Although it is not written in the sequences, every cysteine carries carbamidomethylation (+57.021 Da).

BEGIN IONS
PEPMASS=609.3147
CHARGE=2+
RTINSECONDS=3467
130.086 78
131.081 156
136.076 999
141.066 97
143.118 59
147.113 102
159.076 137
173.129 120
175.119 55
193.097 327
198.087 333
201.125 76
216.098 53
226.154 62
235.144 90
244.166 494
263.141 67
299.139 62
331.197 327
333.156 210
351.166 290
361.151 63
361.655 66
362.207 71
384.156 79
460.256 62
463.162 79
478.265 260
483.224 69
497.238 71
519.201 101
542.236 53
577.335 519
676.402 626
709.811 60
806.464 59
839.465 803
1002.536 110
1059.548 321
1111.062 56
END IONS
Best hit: GTGYYVVFSPK
Reliability: 0.99
Modifications: none
Monoisotopic mass: 1216.6128 Da
Error: +1.7 ppm
Share of listed intensity explained: 77%
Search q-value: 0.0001
Observed mass: 1216.615 Da
Order taken from the database: G1-T2
Explained peaks: {"imm(Y)": 136.076, "y7": 839.465, "y6": 676.402, "y5": 577.335, "y2": 244.166, "b3-H2O": 198.087, "y3": 331.197, "y9": 1059.548, "y4": 478.265, "a2": 131.081, "b2": 159.076, "y8": 1002.536, "y1": 147.113, "b2-H2O": 141.066, "internal-YV-CO": 235.144, "internal-GYY": 384.156, "y1-NH3": 130.086, "internal-YVV": 362.207, "internal-GYYV": 483.224, "internal-YV": 263.141, "b4-H2O": 361.151, "y4-H2O": 460.256, "y2-H2O": 226.154, "b3": 216.098}

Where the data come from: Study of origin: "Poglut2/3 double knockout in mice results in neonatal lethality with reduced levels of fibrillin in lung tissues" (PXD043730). Sample: Mus musculus. enzyme=trypsin. Spectra from Q Exactive, fragmentation method HCD.